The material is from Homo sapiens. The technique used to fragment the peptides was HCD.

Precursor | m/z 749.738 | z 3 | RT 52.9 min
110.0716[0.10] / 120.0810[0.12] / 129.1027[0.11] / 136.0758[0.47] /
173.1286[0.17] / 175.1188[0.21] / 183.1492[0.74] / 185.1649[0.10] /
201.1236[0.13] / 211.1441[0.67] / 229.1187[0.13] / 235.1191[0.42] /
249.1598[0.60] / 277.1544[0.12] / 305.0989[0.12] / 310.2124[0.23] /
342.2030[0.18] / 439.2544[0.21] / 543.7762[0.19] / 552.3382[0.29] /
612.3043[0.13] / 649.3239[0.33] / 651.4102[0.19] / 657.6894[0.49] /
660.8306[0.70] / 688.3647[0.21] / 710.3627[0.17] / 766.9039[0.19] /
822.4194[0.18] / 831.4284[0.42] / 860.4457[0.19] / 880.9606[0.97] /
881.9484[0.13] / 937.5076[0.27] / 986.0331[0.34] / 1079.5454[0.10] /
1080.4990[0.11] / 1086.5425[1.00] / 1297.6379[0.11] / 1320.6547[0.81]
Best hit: YIPLVELVPHPETAPTTVDR [near certain, 99%]
Mods: none
Calculated monoisotopic mass: 2246.1947 Da
Protein: Lambda-crystallin homolog (CRYL1, Q9Y2S2)
Species: Homo sapiens
Measured neutral mass: 2246.192 Da
Residues the ladder does not order: Y1-I2, P11-E12, T13-A14, P15-D19
Ion assignments:
1086.5425 → y10
880.9606 → y16(2+)
1320.6547 → y12
183.1492 → internal IP-28
660.8306 → y12(2+)
211.1441 → internal IP
249.1598 → a2
657.6894 → y18(3+)
136.0758 → Imm-Y
831.4284 → y15(2+)
235.1191 → internal PH
986.0331 → y18(2+)
552.3382 → internal PLVEL
937.5076 → y17(2+)
310.2124 → internal PLV
439.2544 → internal PLVE
175.1188 → y1
688.3647 → y6
651.4102 → internal PLVELV
860.4457 → y8
543.7762 → y10(2+)
766.9039 → y14(2+)
822.4194 → y15-18(2+)
342.2030 → internal LVE
710.3627 → y13(2+)
173.1286 → internal TV-28
229.1187 → internal VE
612.3043 → y11(2+)
201.1236 → internal TV
277.1544 → b2
110.0716 → Imm-H